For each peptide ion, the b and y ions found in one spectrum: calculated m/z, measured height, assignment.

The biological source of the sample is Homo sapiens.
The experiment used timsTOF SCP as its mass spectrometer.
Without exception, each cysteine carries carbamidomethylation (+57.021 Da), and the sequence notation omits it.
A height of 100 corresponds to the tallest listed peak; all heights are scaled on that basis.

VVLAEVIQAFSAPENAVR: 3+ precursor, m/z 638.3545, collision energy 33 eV
312.228   86 = b3; 343.185   71 = y6^2+; 378.704   26 = y7^2+; 383.265   52 = b4; 459.267   77 = y4; 512.308   47 = b5; 588.310   37 = y5; 611.376   86 = b6; 685.363   100 = y6; 724.460   63 = b7
756.400   80 = y7; 801.418   23 = y15^2+; 843.432   75 = y8; 852.519   27 = b8; 923.556   57 = b9; 990.500   50 = y9; 1061.537   17 = y10; 1189.596   35 = y11

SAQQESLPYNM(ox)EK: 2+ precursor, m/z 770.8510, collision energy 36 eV
276.155   73 = y2; 415.194   41 = b4; 423.191   84 = y3; 537.234   83 = y4; 631.268   48 = b6; 797.350   100 = y6; 910.434   61 = y7

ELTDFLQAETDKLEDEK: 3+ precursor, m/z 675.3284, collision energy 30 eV
243.134   63 = b2; 276.155   50 = y2; 344.182   20 = b3; 391.182   46 = y3; 489.243   41 = y8^2+; 520.225   54 = y4; 589.283   72 = y10^2+; 606.277   38 = b5; 633.309   58 = y5; 653.312   37 = y11^2+
696.338   45 = b12^2+; 709.854   84 = y12^2+; 761.404   29 = y6; 783.388   69 = y13^2+; 840.902   100 = y14^2+; 847.420   40 = b7; 876.431   35 = y7; 891.426   83 = y15^2+; 977.479   12 = y8; 1047.499   23 = b9

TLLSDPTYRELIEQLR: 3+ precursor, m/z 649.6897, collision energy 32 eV
215.139   14 = b2; 328.223   13 = b3; 415.255   17 = b4; 416.262   18 = y3; 524.277   10 = b9^2+; 528.812   17 = y8^2+; 530.282   10 = b5; 545.304   25 = y4; 588.798   14 = b10^2+; 610.343   17 = y9^2+
658.388   16 = y5; 660.867   13 = y10^2+; 709.394   74 = y11^2+; 766.907   37 = y12^2+; 771.472   6 = y6; 810.423   69 = y13^2+; 866.965   100 = y14^2+; 900.515   10 = y7; 923.507   16 = y15^2+; 1047.547   6 = b9

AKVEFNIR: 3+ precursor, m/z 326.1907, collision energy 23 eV
200.139   99 = b2; 288.203   90 = y2; 299.208   100 = b3; 402.246   8 = y3; 428.250   72 = b4; 549.314   62 = y4; 575.319   21 = b5; 678.357   96 = y5; 777.425   42 = y6

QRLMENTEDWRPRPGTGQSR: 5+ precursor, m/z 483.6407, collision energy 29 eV
351.680   56 = y7^2+; 398.251   99 = b3; 447.231   61 = y4; 478.257   86 = y9^2+; 529.292   71 = b4; 548.279   100 = y5; 605.300   82 = y6; 658.334   71 = b5; 702.353   34 = y7; 772.377   42 = b6
821.906   7 = y14^2+; 1008.969   74 = y17^2+

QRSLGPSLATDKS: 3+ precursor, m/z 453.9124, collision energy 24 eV
317.674   96 = y6^2+; 349.172   64 = y3; 363.698   83 = b7^2+; 372.199   42 = b3; 409.716   100 = y8^2+; 450.219   41 = y4; 485.283   46 = b4; 521.257   57 = y5; 542.305   66 = b5; 616.336   53 = y12^2+
634.341   37 = y6; 721.373   67 = y7; 726.389   56 = b7

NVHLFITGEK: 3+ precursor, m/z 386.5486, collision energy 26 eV
276.155   34 = y2; 333.177   100 = y3; 351.178   48 = b3; 434.225   59 = y4; 464.262   32 = b4; 547.309   6 = y5; 694.377   33 = y6; 807.461   29 = y7

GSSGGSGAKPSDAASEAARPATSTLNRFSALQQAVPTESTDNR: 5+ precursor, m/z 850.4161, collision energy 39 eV
289.114   24 = b4; 289.162   33 = y2; 460.209   100 = y8^2+; 490.189   31 = b7; 505.237   18 = y4; 509.744   35 = y9^2+; 530.239   35 = b13^2+; 561.226   20 = b8; 592.269   26 = y5; 721.311   15 = y6
808.897   48 = y15^2+; 822.359   29 = y7; 919.412   71 = y8; 1018.480   11 = y9; 1051.491   27 = b24^2+; 1059.470   16 = b13; 1089.517   23 = y10

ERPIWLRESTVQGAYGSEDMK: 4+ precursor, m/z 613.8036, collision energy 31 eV
278.153   69 = y2; 333.642   15 = y6^2+; 393.180   25 = y3; 584.317   50 = b9^2+; 609.255   9 = y5; 634.841   56 = b10^2+; 666.276   32 = y6; 684.375   100 = b11^2+; 748.404   76 = b12^2+; 776.915   80 = b13^2+
812.434   72 = b14^2+; 829.340   78 = y7; 900.377   12 = y8; 922.476   73 = b16^2+; 957.398   38 = y9